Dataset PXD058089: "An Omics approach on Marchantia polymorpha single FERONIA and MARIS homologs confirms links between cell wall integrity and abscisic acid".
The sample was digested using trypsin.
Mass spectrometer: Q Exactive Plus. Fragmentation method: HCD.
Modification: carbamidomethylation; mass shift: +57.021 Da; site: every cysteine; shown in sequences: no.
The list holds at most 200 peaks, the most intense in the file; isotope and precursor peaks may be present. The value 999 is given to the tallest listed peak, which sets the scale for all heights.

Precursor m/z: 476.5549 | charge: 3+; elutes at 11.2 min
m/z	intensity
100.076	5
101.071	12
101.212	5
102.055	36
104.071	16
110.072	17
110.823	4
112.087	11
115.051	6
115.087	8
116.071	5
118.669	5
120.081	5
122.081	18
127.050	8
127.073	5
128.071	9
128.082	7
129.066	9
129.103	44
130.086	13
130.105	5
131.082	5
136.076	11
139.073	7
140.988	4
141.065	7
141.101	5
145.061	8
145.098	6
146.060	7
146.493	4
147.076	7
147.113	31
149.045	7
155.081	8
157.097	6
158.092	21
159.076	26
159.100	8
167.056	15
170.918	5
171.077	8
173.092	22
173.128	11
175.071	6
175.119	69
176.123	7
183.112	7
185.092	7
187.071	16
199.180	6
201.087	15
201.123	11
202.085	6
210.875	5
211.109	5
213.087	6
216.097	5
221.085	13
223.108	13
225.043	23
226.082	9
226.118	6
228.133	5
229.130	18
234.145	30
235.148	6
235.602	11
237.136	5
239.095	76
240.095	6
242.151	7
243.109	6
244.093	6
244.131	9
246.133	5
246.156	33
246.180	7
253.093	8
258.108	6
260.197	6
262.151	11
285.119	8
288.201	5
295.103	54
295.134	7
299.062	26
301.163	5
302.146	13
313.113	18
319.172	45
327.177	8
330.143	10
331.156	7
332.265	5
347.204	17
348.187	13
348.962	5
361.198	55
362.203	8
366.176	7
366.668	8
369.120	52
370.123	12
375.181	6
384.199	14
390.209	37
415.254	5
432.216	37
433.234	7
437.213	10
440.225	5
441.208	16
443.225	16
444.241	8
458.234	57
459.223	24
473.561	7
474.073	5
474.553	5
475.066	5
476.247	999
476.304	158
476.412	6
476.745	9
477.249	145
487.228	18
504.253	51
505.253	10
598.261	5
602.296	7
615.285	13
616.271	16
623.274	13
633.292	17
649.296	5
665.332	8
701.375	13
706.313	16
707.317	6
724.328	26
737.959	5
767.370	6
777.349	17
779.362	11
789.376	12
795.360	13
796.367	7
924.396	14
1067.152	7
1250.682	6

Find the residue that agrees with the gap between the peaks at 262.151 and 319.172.
Observed 57.021, residue mass 57.021, matched to glycine (G).

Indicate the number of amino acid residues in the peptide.
Its length is 14 residues.

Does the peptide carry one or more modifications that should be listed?
No.

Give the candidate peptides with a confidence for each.
#1 AEVHGETAENAGSR (0.99)

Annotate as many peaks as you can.
ion	m/z
immonium E	102.055
immonium H	110.072
immonium R-NH3	112.087
y1-NH3+	158.092
a2+	173.092
y1+	175.119
y1+ isotope	176.123
b2+	201.087
AGS internal	216.097
NAG internal	243.109
y2+	262.151
y3-H2O+	301.163
y3-NH3+	302.146
y3+	319.172
NAGS internal	330.143
EVH internal	366.176
y4+	390.209
b4+	437.213
y5-NH3+	487.228
y5+	504.253
y5+ isotope	505.253
y6-H2O+	615.285
y6-NH3+	616.271
b6+	623.274
y6+	633.292
b7-H2O+	706.313
b7-H2O+ isotope	707.317
b7+	724.328
a8+	767.370
b8-H2O+	777.349
b8+	795.360
b8+ isotope	796.367
b9+	924.396